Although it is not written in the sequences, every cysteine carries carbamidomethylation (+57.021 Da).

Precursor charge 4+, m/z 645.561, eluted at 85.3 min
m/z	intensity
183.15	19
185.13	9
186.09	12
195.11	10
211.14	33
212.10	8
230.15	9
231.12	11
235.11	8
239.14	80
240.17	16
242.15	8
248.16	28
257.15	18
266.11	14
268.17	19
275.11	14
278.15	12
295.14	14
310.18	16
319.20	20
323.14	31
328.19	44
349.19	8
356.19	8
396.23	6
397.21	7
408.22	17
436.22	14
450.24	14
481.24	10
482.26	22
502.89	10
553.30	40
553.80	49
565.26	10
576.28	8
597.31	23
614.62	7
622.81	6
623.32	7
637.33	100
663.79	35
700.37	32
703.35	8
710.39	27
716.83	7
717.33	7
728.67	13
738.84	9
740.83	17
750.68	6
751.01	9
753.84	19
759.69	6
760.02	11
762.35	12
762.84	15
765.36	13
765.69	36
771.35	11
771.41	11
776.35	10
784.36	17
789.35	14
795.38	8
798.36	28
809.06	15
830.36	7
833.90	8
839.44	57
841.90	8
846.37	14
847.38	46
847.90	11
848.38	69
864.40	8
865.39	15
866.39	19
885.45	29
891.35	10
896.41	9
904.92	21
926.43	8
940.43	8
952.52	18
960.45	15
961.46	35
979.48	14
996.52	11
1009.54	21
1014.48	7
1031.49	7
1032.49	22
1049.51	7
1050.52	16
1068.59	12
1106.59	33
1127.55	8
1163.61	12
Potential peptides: none found

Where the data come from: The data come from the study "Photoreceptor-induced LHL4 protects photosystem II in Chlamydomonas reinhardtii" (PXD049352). The sample derives from Chlamydomonas reinhardtii. For digestion, trypsin was used. Analysis was carried out on Orbitrap Exploris 480.